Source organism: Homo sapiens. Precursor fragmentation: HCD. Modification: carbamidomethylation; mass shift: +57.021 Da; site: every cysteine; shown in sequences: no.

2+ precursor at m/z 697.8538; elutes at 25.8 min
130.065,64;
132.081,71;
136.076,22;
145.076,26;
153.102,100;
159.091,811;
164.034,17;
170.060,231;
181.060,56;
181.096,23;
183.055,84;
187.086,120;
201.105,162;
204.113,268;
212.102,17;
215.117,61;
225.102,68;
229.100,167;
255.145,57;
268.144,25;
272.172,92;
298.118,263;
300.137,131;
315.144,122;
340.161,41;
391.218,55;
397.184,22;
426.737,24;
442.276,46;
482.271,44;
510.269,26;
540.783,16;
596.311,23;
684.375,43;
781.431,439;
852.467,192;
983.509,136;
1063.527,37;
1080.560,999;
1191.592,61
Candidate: WQPMAPNQGLPR (confidence 0.99)
Mods: none
Molecular formula: C62H95N19O16S
Monoisotopic mass: 1393.6925 Da
Source protein: Klotho (KL, Q9UEF7)
Measured neutral mass: 1393.693 Da
Peak assignments:
130.065,64 unknown;
132.081,71 unknown;
136.076,22 unknown;
145.076,26 unknown;
153.102,100 unknown;
159.091,811 W immonium;
164.034,17 unknown;
170.060,231 unknown;
181.060,56 unknown;
181.096,23 unknown;
183.055,84 unknown;
187.086,120 unknown;
201.105,162 int(PM-CO);
204.113,268 unknown;
212.102,17 int(PN);
215.117,61 unknown;
225.102,68 unknown;
229.100,167 int(PM);
255.145,57 y(2)-NH3;
268.144,25 unknown;
272.172,92 y(2);
298.118,263 b(2)-NH3;
300.137,131 int(PMA);
315.144,122 b(2);
340.161,41 int(PNQ);
391.218,55 y(7)^2;
397.184,22 int(PNQG);
426.737,24 y(8)^2;
442.276,46 y(4);
482.271,44 unknown;
510.269,26 int(PNQGL);
540.783,16 y(10)^2;
596.311,23 unknown;
684.375,43 y(6);
781.431,439 y(7);
852.467,192 y(8);
983.509,136 y(9);
1063.527,37 y(10)-NH3;
1080.560,999 y(10);
1191.592,61 y(11)-NH3